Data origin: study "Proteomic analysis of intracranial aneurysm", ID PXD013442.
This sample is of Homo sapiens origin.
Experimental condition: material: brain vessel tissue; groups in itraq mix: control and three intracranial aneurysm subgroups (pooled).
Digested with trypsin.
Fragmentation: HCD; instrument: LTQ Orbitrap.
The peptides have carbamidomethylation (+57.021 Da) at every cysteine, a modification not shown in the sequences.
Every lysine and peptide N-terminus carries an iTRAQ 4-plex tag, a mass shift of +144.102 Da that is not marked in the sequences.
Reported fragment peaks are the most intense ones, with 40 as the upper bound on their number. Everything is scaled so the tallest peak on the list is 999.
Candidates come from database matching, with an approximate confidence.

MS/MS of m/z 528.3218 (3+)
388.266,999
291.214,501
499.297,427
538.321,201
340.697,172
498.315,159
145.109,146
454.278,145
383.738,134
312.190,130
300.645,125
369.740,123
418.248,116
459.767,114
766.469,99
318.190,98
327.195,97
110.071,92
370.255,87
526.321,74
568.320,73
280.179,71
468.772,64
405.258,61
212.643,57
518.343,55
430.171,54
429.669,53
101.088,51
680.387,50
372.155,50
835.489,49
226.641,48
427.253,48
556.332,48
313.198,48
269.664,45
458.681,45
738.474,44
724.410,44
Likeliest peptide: RPASPISTIQPK (near certain, 99%)
Intensity explained: 67%; Cleavages seen: 6 of 11; Neutral mass: 1581.944 Da; Order taken from the database: R1-S4, T8-Q10
Assigned peaks:
  291.214 y1
  388.266 y2
  556.332 b4
  327.195 b5²⁺
  766.469 b6
  383.738 b6²⁺
  427.253 b7²⁺
  370.255 y2-H2O
  498.315 y3-H2O
  499.297 y3-NH3
  226.641 b3-NH3²⁺
  538.321 b4-H2O
  269.664 b4-H2O²⁺
  318.190 b5-H2O²⁺
  835.489 b7-H2O
  418.248 b7-H2O²⁺
  468.772 b8-H2O²⁺
  738.474 a6
  145.109 whole tag